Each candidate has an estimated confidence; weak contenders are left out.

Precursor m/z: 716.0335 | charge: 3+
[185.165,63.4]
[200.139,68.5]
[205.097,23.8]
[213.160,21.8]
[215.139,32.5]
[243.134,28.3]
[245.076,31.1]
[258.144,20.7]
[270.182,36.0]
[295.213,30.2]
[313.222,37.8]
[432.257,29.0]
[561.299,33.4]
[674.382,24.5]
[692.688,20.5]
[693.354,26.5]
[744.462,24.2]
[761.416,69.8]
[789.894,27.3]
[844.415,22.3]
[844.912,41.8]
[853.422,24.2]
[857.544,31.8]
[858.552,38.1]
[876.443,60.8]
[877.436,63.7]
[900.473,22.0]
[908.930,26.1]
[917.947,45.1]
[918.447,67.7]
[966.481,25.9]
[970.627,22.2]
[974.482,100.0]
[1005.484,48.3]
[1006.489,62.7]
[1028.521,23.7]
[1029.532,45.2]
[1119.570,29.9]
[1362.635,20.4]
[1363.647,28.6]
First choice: AKLEQTLDELEDSLEREK
Posterior probability: 99%
Precursor error: -0.7 ppm | Intensity explained: 35% | Cleavages seen: 10 of 17 | Measured neutral mass: 2145.079 Da | Residues whose order the peaks leave open: A1-K2, E4-L7, D8-E9, R16-K18
Peak assignments:
[185.165,63.4] n/a
[200.139,68.5] b(2)
[205.097,23.8] n/a
[213.160,21.8] n/a
[215.139,32.5] n/a
[243.134,28.3] n/a
[245.076,31.1] n/a
[258.144,20.7] y(2)-H2O
[270.182,36.0] n/a
[295.213,30.2] b(3)-H2O
[313.222,37.8] b(3)
[432.257,29.0] y(3)
[561.299,33.4] y(4)
[674.382,24.5] y(5)
[692.688,20.5] n/a
[693.354,26.5] n/a
[744.462,24.2] n/a
[761.416,69.8] y(6)
[789.894,27.3] n/a
[844.415,22.3] n/a
[844.912,41.8] n/a
[853.422,24.2] n/a
[857.544,31.8] n/a
[858.552,38.1] n/a
[876.443,60.8] y(7)
[877.436,63.7] n/a
[900.473,22.0] n/a
[908.930,26.1] y(15)-NH3++
[917.947,45.1] n/a
[918.447,67.7] n/a
[966.481,25.9] n/a
[970.627,22.2] n/a
[974.482,100.0] n/a
[1005.484,48.3] y(8)
[1006.489,62.7] n/a
[1028.521,23.7] b(9)
[1029.532,45.2] n/a
[1119.570,29.9] n/a
[1362.635,20.4] y(11)
[1363.647,28.6] y(11) M+1

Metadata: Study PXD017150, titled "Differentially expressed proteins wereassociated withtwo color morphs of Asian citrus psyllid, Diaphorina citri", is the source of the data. The biological source of the sample is Diaphorina citri. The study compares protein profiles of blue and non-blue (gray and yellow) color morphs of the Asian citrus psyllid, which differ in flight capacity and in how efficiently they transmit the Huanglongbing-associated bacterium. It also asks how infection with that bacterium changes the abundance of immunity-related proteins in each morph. enzyme=trypsin. What were the spectra measured on? Q Exactive.